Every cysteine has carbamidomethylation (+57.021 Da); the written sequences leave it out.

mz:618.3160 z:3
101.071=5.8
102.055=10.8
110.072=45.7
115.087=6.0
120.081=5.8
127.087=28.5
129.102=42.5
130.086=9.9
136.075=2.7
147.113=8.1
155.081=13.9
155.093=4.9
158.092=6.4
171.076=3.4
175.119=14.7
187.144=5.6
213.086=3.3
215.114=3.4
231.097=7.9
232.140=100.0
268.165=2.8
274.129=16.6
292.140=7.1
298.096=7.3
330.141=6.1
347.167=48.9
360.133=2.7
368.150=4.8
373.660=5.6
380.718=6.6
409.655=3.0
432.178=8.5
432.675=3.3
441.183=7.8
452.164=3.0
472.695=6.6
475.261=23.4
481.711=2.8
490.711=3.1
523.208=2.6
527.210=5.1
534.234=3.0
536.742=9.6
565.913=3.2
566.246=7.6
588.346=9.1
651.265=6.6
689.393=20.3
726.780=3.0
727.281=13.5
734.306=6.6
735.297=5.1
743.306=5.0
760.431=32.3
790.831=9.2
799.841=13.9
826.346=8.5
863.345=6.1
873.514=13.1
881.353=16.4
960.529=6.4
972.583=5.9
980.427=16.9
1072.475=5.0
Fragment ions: y(1) +R at 175.12, y(2) +G at 232.14, y(3) +N[+0.9840] at 347.17, y(4) +K at 475.26, y(5) +L at 588.35, y(6) +T at 689.39, y(7) +A at 760.43, y(7)++ at 380.72, y(8) +I at 873.51, y(9) +V at 972.58, b(2) +GP at 155.08, b(3) +H at 292.14, b(5) +CA at 523.21, b(6) +Q at 651.27, b(8) +TE at 881.35, b(8)++ at 441.18, b(9) +V at 980.43, b(9)++ at 490.71, y(1)-NH3 at 158.09, y(2)-NH3 at 215.11, y(3)-NH3 at 330.14, b(3)-H2O at 274.13, b(7)-H2O at 734.31, b(7)-NH3++ at 368.15, b(8)-H2O at 863.35, b(8)-H2O++ at 432.18, b(9)-H2O++ at 481.71, a(2) at 127.09, int(TE-H2O) at 213.09, int(TE) at 231.10, int(HC) at 298.10, int(CAQ) at 360.13, immonium Q at 101.07, immonium E at 102.06, immonium H at 110.07
Candidates, best first: {"GPHCAQTEVIATLKN[+0.9840]GR": "high"}
PTMs: deamidation on N15 | Molecular formula: C77H129N25O26S | Order taken from the database: G1-P2, C4-A5, T7-E8

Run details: The specimen is from Homo sapiens. Conditions of this sample: material: cell culture supernatant; extract: secreted protein fraction; treatment: interleukin 1-beta; method: data-dependent LC-MS/MS, Q Exactive, label-free. The technique used to fragment the peptides was HCD.